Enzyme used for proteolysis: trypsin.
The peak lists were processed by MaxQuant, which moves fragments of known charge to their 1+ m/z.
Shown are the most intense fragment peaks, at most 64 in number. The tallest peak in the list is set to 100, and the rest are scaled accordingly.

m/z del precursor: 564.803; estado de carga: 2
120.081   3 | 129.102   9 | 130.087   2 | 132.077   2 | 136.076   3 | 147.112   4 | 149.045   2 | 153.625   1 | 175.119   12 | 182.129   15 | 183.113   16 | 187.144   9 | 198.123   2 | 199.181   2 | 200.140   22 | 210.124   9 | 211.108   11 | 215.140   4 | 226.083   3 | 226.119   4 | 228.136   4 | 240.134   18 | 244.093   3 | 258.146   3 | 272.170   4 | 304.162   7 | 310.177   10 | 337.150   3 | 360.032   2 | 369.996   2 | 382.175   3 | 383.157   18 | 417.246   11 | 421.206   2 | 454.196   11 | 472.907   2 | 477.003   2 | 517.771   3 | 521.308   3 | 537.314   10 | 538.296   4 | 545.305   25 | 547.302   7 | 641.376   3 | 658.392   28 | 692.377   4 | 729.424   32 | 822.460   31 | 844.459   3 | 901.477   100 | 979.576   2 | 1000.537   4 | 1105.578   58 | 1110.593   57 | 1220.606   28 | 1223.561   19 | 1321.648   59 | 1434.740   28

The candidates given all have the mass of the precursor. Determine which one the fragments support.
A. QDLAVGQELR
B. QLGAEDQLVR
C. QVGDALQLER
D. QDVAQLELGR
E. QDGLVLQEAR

C fits best.

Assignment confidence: almost certain
Identified fragments:
y1 175.12
a2 200.14
b2-H2O 210.12
b2-NH3 211.11
b2 228.14
internal GDA 244.09
y2 304.16
b4-H2O 382.18
b4-NH3 383.16
y3 417.25
b5-NH3 454.20
y4 545.31
y5 658.39
y6 729.42
y7 844.46
y8 901.48
y9 1000.54